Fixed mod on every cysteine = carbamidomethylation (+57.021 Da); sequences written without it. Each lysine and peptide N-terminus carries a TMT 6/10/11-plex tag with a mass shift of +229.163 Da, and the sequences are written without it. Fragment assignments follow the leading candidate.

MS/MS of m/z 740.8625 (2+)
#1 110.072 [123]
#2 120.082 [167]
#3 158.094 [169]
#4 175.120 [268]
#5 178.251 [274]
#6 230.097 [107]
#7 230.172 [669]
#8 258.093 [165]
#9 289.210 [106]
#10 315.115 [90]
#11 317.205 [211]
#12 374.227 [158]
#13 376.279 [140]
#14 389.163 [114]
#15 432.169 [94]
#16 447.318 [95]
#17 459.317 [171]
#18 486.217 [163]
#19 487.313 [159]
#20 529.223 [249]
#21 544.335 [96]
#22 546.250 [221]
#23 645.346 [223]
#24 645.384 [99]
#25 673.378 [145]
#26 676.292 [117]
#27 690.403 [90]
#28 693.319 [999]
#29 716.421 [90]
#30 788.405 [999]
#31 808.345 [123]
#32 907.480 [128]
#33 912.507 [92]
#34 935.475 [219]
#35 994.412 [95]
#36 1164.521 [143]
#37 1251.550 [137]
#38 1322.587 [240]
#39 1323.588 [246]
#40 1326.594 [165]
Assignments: 175.120 (y1); 546.250 (y5); 693.319 (y6); 808.345 (y7); 994.412 (y9); 1164.521 (y11); 317.205 (b1); 374.227 (b2); 487.313 (b3); 544.335 (b4); 673.378 (b5); 788.405 (b6); 935.475 (b7); 158.094 (y1-17); 432.169 (y4-17); 529.223 (y5-17); 676.292 (y6-17); 289.210 (a1); 459.317 (a3); 645.384 (a5); 907.480 (a7); 230.097 (int. PC-28); 258.093 (int. PC); 315.115 (int. PCG); 120.082 (imm. F); 230.172 (cleaved tag)
Top hit: SGLGEDFPCGGR
Reliability: confident, 99%
Could also be: none close
Theoretical neutral mass: 1479.6979 Da
Mass error: +8.5 ppm
Intensity explained: 74%
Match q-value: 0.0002
From protein: Ferredoxin (Dhaf_3879, B8FSA7)
Position in protein: 30-41
Taxon: Desulfitobacterium hafniense
Measured neutral mass: 1479.710 Da
Residues the ladder does not order: P8-G11

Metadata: The sample material stems from Desulfitobacterium hafniense DCB-2. The sample: strain: DCB-2; material: cells; extract: OFF-Gel peptide fraction; fraction: 01. Proteins were cut into peptides with trypsin. Instrument: Orbitrap Fusion Lumos, HCD.